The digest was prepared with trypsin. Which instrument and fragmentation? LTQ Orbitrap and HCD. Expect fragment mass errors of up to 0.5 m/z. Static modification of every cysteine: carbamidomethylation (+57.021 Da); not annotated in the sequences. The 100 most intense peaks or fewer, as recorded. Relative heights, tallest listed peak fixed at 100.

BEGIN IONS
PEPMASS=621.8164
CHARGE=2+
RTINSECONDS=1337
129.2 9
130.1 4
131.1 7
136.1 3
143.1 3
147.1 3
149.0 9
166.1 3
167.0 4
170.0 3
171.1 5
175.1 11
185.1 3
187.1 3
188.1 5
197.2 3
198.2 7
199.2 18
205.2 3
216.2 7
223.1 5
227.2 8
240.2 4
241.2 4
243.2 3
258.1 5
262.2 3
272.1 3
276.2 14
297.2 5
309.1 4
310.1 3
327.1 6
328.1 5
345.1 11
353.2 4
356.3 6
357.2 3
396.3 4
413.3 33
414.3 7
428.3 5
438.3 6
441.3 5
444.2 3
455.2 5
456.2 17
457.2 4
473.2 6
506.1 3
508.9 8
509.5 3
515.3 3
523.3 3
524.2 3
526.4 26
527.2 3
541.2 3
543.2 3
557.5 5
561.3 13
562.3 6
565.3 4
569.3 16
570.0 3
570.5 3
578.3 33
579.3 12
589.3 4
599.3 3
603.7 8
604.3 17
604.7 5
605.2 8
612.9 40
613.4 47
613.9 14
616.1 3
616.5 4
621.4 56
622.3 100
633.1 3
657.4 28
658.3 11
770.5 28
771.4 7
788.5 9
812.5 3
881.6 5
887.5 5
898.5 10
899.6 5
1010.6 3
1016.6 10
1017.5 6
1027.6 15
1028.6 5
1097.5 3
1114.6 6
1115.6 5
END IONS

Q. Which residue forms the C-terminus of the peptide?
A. Arginine, i.e. R.

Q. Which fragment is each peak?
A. 175.1 (y1 +R), 276.2 (y2 +T), 413.3 (y3 +H), 526.4 (y4 +I), 657.4 (y5 +M), 770.5 (y6 +L), 898.5 (y7 +Q), 1027.6 (y8 +E), 1114.6 (y9 +S), 216.2 (b2 +QS), 345.1 (b3 +E), 473.2 (b4 +Q), 396.3 (y3-NH3), 1010.6 (y8-NH3), 198.2 (b2-H2O), 199.2 (b2-NH3), 327.1 (b3-H2O), 455.2 (b4-H2O), 456.2 (b4-NH3), 569.3 (b5-NH3), 812.5 (b7-H2O), 188.1 (a2), 612.9 (p-H2O^2+), 414.3 (y3 isotope), 457.2 (b4-NH3 isotope), 527.2 (y4 isotope), 658.3 (y5 isotope), 771.4 (y6 isotope), 899.6 (y7 isotope), 1028.6 (y8 isotope), 1115.6 (y9 isotope)

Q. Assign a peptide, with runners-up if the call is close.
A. QSEQLMIHTR (0.99)

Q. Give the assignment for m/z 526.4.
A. The peak at m/z 526.4 is the ion y4, which here means the last 4 residues (IHTR), charge 1+.

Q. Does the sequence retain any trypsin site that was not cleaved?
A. No missed sites.

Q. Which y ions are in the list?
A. y1, y2, y3, y4, y5, y6, y7, y8 and y9.